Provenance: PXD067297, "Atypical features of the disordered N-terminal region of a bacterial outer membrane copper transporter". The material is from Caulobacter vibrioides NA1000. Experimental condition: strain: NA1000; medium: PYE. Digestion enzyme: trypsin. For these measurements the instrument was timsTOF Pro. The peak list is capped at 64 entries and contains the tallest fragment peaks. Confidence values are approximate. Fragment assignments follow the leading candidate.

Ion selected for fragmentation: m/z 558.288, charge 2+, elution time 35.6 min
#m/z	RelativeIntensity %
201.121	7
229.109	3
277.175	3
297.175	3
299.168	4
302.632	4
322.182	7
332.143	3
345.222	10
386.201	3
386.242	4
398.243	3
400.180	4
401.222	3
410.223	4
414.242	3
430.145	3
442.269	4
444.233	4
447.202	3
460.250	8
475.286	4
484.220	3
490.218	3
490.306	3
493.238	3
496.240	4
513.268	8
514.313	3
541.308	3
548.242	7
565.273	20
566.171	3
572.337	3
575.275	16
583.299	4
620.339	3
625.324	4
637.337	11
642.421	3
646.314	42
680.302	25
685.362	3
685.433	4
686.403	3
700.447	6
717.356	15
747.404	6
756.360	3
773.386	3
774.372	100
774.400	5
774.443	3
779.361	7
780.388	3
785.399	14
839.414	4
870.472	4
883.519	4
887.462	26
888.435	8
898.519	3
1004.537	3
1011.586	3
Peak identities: [(345.222, "y3 +LGR"), (460.250, "y4 +N[Deamidated]"), (575.275, "y5 +D"), (646.314, "y6 +A"), (717.356, "y7 +A"), (774.372, "y8 +G"), (887.462, "y9 +L"), (444.233, "y9++"), (541.308, "b6"), (756.360, "y8-H2O"), (201.121, "a2")]
Match: DLLGAADN[Deamidated]LGR (prob. 0.99)
Modified residues: deamidation on N8
Molecular formula: C46H78N14O18
Monoisotopic mass: 1114.5619 Da
Matched intensity: 47%
Backbone bonds with an ion: 7 of 10
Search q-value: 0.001
Species: Caulobacter vibrioides